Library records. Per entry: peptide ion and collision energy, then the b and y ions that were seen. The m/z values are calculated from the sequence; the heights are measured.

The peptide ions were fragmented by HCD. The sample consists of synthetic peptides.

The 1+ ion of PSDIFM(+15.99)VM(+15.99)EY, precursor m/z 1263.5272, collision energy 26
300.119 8 b3
413.203 16 b4
458.159 15 y3
557.228 11 y4
560.271 22 b5
704.263 27 y5
707.307 69 b6
806.375 100 b7
851.331 27 y6
953.411 36 b8
964.415 4 y7
1079.442 3 y8
1082.453 56 b9
1166.474 2 y9

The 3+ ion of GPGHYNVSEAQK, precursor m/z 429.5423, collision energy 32
147.113 17 y1
155.081 8 b2
275.171 13 y2
281.645 5 y5++
313.638 5 b6++
331.179 1 y6++
346.208 38 y3
363.172 4 b7++
406.688 2 b8++
475.251 35 y4
512.225 6 b5
538.262 5 y9++
562.283 100 y5
566.773 15 y10++
615.299 2 y11++
626.268 31 b6
661.352 10 y6
725.337 8 b7
775.394 6 y7
812.369 2 b8
938.458 8 y8
941.411 1 b9

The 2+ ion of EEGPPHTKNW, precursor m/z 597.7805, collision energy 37
205.097 60 y1
259.092 32 b2
316.114 13 b3
319.140 50 y2
343.174 8 y5++
391.701 16 y6++
413.167 5 b4
440.227 25 y7++
447.235 29 y3
468.738 17 y8++
495.736 9 b9++
510.219 5 b5
548.283 33 y4
647.278 19 b6
685.342 42 y5
748.326 16 b7
782.394 100 y6
876.421 18 b8
879.447 36 y7
936.469 44 y8
990.464 33 b9

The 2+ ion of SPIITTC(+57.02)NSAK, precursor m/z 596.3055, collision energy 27
147.113 7 y1
185.092 22 b2
298.176 54 b3
411.260 21 b4
552.790 19 y10++
680.303 21 y6
781.351 100 y7
894.435 70 y8
1007.519 22 y9